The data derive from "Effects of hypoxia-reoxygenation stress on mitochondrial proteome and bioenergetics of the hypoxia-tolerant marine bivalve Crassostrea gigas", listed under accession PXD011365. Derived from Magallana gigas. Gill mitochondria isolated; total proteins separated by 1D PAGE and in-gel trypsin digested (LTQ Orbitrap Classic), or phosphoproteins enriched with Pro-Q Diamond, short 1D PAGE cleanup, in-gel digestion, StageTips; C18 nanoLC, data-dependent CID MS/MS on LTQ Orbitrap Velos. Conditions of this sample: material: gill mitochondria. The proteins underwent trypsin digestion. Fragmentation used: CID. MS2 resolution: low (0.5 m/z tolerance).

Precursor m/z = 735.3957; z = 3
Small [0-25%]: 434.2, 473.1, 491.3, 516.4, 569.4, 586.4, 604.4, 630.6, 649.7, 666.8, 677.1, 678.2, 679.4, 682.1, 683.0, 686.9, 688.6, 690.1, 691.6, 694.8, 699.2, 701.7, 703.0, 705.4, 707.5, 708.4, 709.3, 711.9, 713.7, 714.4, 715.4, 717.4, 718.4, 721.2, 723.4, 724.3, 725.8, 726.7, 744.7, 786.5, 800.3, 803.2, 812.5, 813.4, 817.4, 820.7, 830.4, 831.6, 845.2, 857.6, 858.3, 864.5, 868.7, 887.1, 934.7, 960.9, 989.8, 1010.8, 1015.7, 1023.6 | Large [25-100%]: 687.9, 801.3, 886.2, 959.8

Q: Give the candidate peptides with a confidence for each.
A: ASQFGIILDDISLTHLTFGR
Estimated probability: 0.99

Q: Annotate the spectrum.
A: 434.2 b4, 491.3 b5, 586.4 b6-H2O, 604.4 b6, 683.0 y18+++, 717.4 b7, 801.3 y14++, 812.5 b8-H2O, 830.4 b8, 857.6 y15++, 886.2 y16++, 959.8 y17++, 1023.6 y18++